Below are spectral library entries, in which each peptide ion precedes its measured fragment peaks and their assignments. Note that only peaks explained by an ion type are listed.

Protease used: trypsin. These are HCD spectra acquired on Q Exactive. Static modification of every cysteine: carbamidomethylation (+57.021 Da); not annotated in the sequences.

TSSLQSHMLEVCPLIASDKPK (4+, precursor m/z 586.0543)
161.092|51.9 (a2); 171.076|12.8 (b2-H2O); 173.128|16.4 (internal-SL-CO)
183.113|8.0 (internal-SL-H2O); 183.149|54.3 (internal-PL-CO); 185.128|12.5 (internal-IA)
189.087|33.6 (b2); 201.123|14.9 (internal-SL); 211.144|30.1 (internal-PL)
226.155|15.4 (y2-H2O); 227.175|5.8 (internal-LI); 229.118|6.2 (internal-EV)
244.129|25.4 (internal-DK); 244.165|39.7 (y2); 258.108|9.4 (b3-H2O)
313.150|14.0 (internal-SDK-H2O); 324.228|8.2 (internal-PLI); 331.161|12.7 (internal-SDK)
371.173|12.4 (internal-CPL); 372.260|25.2 (y3); 387.187|11.2 (internal-IASD)
402.198|15.1 (internal-ASDK); 484.793|15.8 (y9²⁺); 487.287|9.1 (y4)
557.763|17.9 (b10²⁺); 574.319|28.8 (y5); 607.295|8.8 (b11²⁺)
627.344|5.9 (y6-H2O); 645.352|100.0 (y6); 687.313|5.6 (b12²⁺)
758.438|57.2 (y7); 871.523|6.7 (y8); 872.393|5.9 (b8)
872.529|7.2 (y8 13C); 968.576|25.8 (y9); 985.472|8.1 (b9)
1114.518|20.5 (b10); 1213.592|10.4 (b11)
Estimated confidence: 0.99

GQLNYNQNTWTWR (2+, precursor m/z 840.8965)
136.076|27.0 (immonium Y); 158.092|7.3 (a2); 159.092|11.3 (immonium W)
169.061|34.9 (b2-NH3); 175.119|29.3 (y1); 186.087|100.0 (b2)
200.139|6.5 (internal-LN-CO); 228.134|17.1 (internal-LN); 242.150|5.0 (internal-QL)
243.108|6.0 (internal-NQ); 250.118|11.6 (internal-NY-CO); 278.113|12.3 (internal-NY)
288.134|4.4 (internal-TW); 299.171|15.6 (b3); 344.173|5.3 (y2-NH3)
361.198|27.8 (y2); 391.198|4.3 (internal-LNY); 396.187|12.0 (b4-NH3)
462.246|43.8 (y3); 559.251|4.2 (b5-NH3); 576.278|5.0 (b5)
648.326|24.7 (y4); 749.371|23.8 (y5); 846.389|5.9 (y6-NH3)
863.416|28.6 (y6); 974.451|7.5 (y7-NH3); 991.473|30.0 (y7)
1088.496|9.4 (y8-NH3); 1105.516|57.1 (y8); 1268.581|31.0 (y9)
1365.598|8.0 (y10-NH3); 1382.624|28.6 (y10); 1495.703|11.7 (y11)
Estimated confidence: 0.99